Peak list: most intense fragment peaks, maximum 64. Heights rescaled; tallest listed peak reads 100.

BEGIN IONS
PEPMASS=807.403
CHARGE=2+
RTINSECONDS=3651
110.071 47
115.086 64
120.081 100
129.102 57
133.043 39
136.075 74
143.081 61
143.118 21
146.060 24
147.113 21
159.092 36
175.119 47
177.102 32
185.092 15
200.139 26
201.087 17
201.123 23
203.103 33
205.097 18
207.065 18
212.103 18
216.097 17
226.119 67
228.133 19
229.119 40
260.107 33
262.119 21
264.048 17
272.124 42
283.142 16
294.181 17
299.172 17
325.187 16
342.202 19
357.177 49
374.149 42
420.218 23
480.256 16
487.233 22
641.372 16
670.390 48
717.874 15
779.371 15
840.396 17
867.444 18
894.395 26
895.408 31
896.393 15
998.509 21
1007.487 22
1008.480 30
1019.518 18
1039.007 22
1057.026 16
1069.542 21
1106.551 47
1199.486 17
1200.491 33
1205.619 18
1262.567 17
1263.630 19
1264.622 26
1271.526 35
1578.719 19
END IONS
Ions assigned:
immonium F 120.08
y1 175.12
a2 177.10
b2 205.10
b3 262.12
y6 670.39
y9 1019.52
y10 1106.55
y11 1205.62
Peptide call: GFGFVSFSDPAVIDR, 99%
PTMs: none | Chemical formula: C75H108N18O22 | Matched intensity: 19% | Bonds covered: 7 of 14 | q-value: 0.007 | Measured neutral mass: 1612.791 Da | Stretches of unproven order: G1-F2, F7-D9, P10-D14

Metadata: Sample details: organism: Brassica napus; material: rapeseed protein isolate; extract: alkaline extraction, acid precipitation, soluble at pH 7.2, ultrafiltration 3 kDa. The protease used was trypsin. Fragment spectra were generated by HCD and measured on Orbitrap Exploris 480.